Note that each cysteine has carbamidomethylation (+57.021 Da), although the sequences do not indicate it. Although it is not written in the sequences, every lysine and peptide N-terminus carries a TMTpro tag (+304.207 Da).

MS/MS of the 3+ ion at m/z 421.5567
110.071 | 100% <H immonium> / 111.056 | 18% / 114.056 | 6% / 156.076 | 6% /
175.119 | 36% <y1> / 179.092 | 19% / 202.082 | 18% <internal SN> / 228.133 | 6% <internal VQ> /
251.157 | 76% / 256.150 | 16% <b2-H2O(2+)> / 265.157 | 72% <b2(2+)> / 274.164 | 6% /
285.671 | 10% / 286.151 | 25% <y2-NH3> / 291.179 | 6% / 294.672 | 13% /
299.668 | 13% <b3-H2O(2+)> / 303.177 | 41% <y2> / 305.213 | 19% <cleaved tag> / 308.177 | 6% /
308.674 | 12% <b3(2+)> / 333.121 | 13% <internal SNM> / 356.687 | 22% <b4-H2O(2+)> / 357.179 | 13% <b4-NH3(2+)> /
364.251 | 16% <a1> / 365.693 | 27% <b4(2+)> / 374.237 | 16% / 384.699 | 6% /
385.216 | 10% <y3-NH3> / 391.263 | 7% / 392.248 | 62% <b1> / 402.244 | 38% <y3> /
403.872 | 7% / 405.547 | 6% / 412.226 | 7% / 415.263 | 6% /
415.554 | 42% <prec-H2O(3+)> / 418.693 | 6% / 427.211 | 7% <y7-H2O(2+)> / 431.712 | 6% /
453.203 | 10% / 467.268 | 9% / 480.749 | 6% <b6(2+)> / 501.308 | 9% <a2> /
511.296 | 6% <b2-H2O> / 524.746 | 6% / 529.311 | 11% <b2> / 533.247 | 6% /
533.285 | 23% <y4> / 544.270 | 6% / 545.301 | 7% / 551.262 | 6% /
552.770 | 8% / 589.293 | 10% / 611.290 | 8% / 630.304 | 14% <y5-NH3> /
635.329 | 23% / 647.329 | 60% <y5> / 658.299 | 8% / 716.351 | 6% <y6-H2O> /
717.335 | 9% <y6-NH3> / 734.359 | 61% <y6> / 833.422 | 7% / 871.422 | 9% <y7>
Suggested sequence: SHSNMVQR (99%)
Modifications: only the fixed ones
Matched intensity: 70%
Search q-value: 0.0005
Measured neutral mass: 1261.648 Da

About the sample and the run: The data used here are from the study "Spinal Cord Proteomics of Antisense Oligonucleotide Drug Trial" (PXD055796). Sample origin: Homo sapiens. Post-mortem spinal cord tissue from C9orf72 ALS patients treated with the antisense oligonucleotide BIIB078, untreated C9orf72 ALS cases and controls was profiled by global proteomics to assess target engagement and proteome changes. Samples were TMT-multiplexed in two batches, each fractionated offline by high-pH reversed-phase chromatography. The enzyme used for digestion was trypsin. Fragment spectra were generated by HCD and measured on Orbitrap Astral.